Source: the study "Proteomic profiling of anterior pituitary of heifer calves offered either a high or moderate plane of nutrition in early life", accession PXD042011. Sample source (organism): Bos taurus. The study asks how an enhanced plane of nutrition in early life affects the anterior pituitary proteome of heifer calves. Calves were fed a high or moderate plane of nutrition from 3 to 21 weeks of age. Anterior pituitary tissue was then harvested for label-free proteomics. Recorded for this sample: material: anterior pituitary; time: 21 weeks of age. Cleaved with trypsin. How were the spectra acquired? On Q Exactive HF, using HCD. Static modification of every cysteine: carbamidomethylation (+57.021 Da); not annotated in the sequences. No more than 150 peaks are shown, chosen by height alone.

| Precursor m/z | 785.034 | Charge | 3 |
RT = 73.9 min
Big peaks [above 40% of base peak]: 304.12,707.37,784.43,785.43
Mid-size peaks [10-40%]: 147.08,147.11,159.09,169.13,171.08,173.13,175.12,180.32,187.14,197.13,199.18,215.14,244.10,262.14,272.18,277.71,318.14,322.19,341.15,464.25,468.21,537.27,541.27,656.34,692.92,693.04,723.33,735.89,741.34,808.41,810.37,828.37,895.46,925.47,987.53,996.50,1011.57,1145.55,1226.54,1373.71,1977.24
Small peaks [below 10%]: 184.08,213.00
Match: EASPDQISPVSDMTSTGLFQDK
P(correct): 90%
Calculated mass: 2352.0791 Da
Matched intensity: 30%
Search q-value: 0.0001
Protein match: Microtubule associated protein 1B (MAP1B, A0A3Q1MTY6)
Position in protein: 1430-1451
Order not shown by the fragments: E1-I7, P9-D12, G17-L18, F19-Q20
Ion assignments: 147.11 y1, 262.14 y2, 341.15 internal PDQ, 537.27 y4, 541.27 internal PDQIS, 707.37 y6, 723.33 b7-H2O, 741.34 b7, 808.41 y7, 810.37 b8-H2O, 828.37 b8, 895.46 y8, 996.50 y9, 1226.54 b12